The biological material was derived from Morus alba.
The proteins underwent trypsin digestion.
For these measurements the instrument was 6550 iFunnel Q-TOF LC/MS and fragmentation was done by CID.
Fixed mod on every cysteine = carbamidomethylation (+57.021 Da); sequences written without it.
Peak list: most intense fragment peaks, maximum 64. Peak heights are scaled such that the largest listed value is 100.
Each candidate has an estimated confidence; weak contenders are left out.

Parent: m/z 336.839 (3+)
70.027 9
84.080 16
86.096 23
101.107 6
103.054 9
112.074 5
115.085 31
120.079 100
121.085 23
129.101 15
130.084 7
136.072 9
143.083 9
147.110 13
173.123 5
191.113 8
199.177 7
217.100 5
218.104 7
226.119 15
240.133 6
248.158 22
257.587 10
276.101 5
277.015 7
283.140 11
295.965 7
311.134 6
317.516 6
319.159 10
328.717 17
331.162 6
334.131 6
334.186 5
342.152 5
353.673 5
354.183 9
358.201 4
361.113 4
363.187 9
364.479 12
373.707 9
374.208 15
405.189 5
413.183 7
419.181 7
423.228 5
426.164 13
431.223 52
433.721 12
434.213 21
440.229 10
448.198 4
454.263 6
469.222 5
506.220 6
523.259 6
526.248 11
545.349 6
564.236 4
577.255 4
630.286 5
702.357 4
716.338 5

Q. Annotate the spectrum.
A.
- F immonium, 120.079
- y7++, 431.223
- K-NH3 immonium, 84.080
- y1-H2O+, 129.101
- y1+, 147.110
- y6++, 373.707
- y1-NH3+, 130.084
- K immonium, 101.107
- b4+, 506.220
- p-NH3+++, 331.162
- b6-H2O+, 716.338

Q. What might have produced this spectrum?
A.
1. FDDKEVQK [95%]